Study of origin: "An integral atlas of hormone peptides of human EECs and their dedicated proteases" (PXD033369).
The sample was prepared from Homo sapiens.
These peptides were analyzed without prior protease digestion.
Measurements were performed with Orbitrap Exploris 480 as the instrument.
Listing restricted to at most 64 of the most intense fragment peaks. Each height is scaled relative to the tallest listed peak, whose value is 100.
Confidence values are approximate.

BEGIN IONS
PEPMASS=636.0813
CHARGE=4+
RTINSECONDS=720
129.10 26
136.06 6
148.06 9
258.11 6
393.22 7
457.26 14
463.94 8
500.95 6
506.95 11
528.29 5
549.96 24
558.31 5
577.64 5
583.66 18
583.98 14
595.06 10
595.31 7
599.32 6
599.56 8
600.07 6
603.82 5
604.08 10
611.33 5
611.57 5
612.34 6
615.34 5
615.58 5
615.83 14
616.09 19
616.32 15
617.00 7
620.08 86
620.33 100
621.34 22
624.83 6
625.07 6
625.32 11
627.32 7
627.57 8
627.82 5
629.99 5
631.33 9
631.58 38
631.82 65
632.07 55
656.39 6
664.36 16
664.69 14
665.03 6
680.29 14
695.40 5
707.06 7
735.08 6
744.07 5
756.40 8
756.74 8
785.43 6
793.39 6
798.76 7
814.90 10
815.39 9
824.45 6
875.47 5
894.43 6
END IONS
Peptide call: SRQVGKEKGKYKEETIEKM[+15.9949]QE
Est. probability: 99%
Next best: nothing close
Modified residues: oxidation on M19
Formula: C107H181N31O38S
Calculated mass: 2540.2905 Da
Intensity explained: 64%
Bonds covered: 12 of 20
Protein: Large ribosomal subunit protein uL24 (RPL26, P61254)
Organism: Homo sapiens
Observed mass: 2540.296 Da
Order not fixed by the main ion series: S1-G5, G9-K12, M19-Q20
Ions assigned: 148.06 = y1; 258.11 = y2-H2O; 393.22 = b7^2; 457.26 = b8^2; 463.94 = b12^3; 506.95 = b13^3; 528.29 = b5; 549.96 = b14^3; 583.66 = b15^3; 620.08 = precursor-CH4SO^4; 620.33 = precursor-CH4SO^4 13C; 621.34 = b16^3; 631.58 = precursor-H2O^4; 631.82 = precursor-NH3^4; 632.07 = precursor-NH3^4 13C; 656.39 = b6; 664.36 = b17^3; 680.29 = y5; 695.40 = b12^2; 707.06 = b18^3; 785.43 = b7; 793.39 = y6; 798.76 = b20^3; 814.90 = y13^2; 824.45 = b14^2; 894.43 = y7